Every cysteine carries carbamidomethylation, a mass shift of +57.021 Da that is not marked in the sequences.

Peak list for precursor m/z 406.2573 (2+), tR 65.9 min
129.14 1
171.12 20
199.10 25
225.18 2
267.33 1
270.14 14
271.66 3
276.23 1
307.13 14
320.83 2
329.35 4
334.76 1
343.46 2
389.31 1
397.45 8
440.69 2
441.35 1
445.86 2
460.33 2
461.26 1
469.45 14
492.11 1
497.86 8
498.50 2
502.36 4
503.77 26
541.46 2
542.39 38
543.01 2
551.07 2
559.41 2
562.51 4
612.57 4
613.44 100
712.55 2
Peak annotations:
  542.39 y4
  271.66 y4(2+)
  613.44 y5 +A
  307.13 y5(2+)
  712.55 y6 +V
  199.10 b2 +VV
  270.14 b3 +A
  171.12 a2
  397.45 precursor-18(2+)
What it could be: {"VVAPFIR(+10)": "95%"}
Modifications: a heavy SILAC label on R7; Mass error: +1.1 ppm; Matched intensity: 70%; Backbone bonds with an ion: 3 of 6; From protein: S-ribosylhomocysteine lyase (luxS, A6QIX8); Position in protein: 16-22; Organism: Staphylococcus aureus; Residues the ladder does not order: P4-R7

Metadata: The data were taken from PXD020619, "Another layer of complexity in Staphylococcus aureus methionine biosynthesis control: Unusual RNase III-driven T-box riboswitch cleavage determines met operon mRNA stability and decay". Taxon: Staphylococcus aureus subsp. aureus str. Newman. enzyme=trypsin. Fragmentation technique: CID. Fragment tolerance: 0.5 m/z.